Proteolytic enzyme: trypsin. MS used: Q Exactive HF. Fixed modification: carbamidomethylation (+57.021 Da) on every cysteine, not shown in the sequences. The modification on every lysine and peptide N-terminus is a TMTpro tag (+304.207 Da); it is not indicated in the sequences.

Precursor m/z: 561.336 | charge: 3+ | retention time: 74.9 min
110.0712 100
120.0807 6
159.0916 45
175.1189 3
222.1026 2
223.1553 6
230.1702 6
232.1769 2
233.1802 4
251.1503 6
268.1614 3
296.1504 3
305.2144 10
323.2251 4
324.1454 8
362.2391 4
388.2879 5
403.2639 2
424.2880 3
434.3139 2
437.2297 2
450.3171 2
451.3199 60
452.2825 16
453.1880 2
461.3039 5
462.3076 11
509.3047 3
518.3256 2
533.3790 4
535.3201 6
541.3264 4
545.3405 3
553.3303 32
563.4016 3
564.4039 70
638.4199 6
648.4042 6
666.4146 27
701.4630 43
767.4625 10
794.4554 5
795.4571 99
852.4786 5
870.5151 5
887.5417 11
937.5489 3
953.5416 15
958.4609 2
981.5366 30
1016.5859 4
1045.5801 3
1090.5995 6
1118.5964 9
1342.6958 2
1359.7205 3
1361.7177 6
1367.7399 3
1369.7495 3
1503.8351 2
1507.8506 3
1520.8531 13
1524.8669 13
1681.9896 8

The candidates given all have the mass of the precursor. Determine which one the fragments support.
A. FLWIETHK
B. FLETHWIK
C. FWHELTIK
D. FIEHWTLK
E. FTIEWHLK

Select E (FTIEWHLK).

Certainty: 99%
Assignments: y1 at 451.3199, y2 at 564.4039, y3 at 701.4630, y4 at 887.5417, y5 at 1016.5859, b1 at 452.2825, b2 at 553.3303, b3 at 666.4146, b4 at 795.4571, b5 at 981.5366, b6 at 1118.5964, y4-NH3 at 870.5151, b2-H2O at 535.3201, b3-H2O at 648.4042, a1 at 424.2880, a3 at 638.4199, a4 at 767.4625, a5 at 953.5416, a6 at 1090.5995, prec at 1681.9896, internal HL-CO at 223.1553, internal HL at 251.1503, internal WH-CO at 296.1504, internal WH at 324.1454, internal WHL at 437.2297, internal EWH at 453.1880, H immonium at 110.0712, F immonium at 120.0807, W immonium at 159.0916, tag ion at 305.2144